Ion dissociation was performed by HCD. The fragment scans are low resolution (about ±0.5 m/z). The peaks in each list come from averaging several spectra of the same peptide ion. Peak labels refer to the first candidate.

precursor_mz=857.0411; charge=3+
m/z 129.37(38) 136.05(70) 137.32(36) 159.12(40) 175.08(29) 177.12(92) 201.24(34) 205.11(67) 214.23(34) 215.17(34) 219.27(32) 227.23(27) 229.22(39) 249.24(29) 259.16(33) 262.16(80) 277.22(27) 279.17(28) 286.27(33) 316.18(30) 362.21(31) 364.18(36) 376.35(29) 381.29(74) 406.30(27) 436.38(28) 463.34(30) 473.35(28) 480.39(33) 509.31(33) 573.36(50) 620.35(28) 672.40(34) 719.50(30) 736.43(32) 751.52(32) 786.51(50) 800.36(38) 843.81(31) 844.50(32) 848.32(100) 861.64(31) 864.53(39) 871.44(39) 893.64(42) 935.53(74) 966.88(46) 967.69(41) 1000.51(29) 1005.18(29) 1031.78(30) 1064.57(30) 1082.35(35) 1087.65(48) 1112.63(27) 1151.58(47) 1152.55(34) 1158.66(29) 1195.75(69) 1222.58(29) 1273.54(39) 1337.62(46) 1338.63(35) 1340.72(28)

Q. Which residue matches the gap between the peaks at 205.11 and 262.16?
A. The difference is 57.05, which corresponds to glycine (G), residue mass 57.02.

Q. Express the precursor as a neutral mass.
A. 2568.101 Da [(m/z − 1.00728) × 3].

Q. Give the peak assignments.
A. 175.08 y1, 436.38 y3, 573.36 y4, 736.43 y5, 864.53 y6, 935.53 y7, 1064.57 y8, 1151.58 y9, 1222.58 y10, 1337.62 y11, 786.51 y13++, 843.81 y14++, 893.64 y15++, 966.88 y16++, 1031.78 y17++, 205.11 b2, 262.16 b3, 620.35 b6-NH3, 177.12 a2, 136.05 imm Y, 1152.55 y9 13C, 1338.63 y11 13C

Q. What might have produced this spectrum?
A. GFGFVEFVDAYDASEAQYHM[Oxidation]NR
How sure: 0.99

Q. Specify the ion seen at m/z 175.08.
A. The signal at m/z 175.08 is annotated y1: the last residue (R), charge 1+.

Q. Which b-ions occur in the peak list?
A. b2 and b3.

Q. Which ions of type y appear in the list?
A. y1, y3, y4, y5, y6, y7, y8, y9, y10, y11, y13, y14, y15, y16 and y17.